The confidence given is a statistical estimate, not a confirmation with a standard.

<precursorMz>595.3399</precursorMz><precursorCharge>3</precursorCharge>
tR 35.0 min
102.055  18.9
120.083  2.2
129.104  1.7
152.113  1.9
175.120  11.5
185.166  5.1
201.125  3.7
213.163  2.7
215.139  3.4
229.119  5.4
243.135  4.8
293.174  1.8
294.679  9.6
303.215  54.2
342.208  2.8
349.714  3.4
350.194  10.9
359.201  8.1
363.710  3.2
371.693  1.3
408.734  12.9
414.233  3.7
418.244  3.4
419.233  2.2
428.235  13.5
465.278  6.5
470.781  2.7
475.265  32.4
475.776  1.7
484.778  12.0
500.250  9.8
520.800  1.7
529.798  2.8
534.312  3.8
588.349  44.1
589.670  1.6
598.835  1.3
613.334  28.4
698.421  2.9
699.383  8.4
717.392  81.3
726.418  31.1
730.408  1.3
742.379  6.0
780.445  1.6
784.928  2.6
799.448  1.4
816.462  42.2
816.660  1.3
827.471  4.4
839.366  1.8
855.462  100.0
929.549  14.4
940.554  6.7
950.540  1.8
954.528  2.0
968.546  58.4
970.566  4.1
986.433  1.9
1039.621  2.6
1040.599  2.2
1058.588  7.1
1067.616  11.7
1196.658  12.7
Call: LRDDLLELVELGDKR, 0.98
Explained intensity: 93%; Bond coverage: 11 of 14; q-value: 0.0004; From protein: ABC-2 type transport system ATP-binding protein (SAMN02745219_00204, A0A1M6AMH7); Position in protein: 112-126; Neutral mass: 1782.998 Da; Order not fixed by the main ion series: L1-D4
Fragment matches: y1 at 175.120, y2 at 303.215, y2^2+ at 152.113, y3 at 418.244, y4 at 475.265, y5 at 588.349, y5^2+ at 294.679, y6 at 717.392, y6^2+ at 359.201, y7 at 816.462, y7^2+ at 408.734, y8 at 929.549, y8^2+ at 465.278, y9 at 1058.588, y9^2+ at 529.798, b4 at 500.250, b5 at 613.334, b6 at 726.418, b6^2+ at 363.710, b7 at 855.462, b7^2+ at 428.235, b8 at 968.546, b8^2+ at 484.778, b9 at 1067.616, b9^2+ at 534.312, b10 at 1196.658, b10^2+ at 598.835, y6-H2O at 699.383, y6-H2O^2+ at 350.194, b7-H2O^2+ at 419.233, b8-H2O at 950.540, b8-H2O^2+ at 475.776, a6 at 698.421, a7 at 827.471, a8 at 940.554, a9 at 1039.621, internal-LV-CO at 185.166, internal-DL-CO at 201.125, internal-LV at 213.163, internal-LE-CO at 215.139, internal-DL at 229.119, internal-LE at 243.135, imm(E) at 102.055

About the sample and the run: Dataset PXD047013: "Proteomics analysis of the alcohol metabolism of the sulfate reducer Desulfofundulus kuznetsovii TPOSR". The sample was sourced from Desulfofundulus sp. TPOSR. Sample conditions: strain: TPOSR (DSM 110707); genome: GCF_011393055.1; material: cells; treatment: methanol (20 mM) as electron donor; time: mid-exponential phase. Cleaved with trypsin. Mass spectrometer Orbitrap Exploris 480, fragmentation HCD.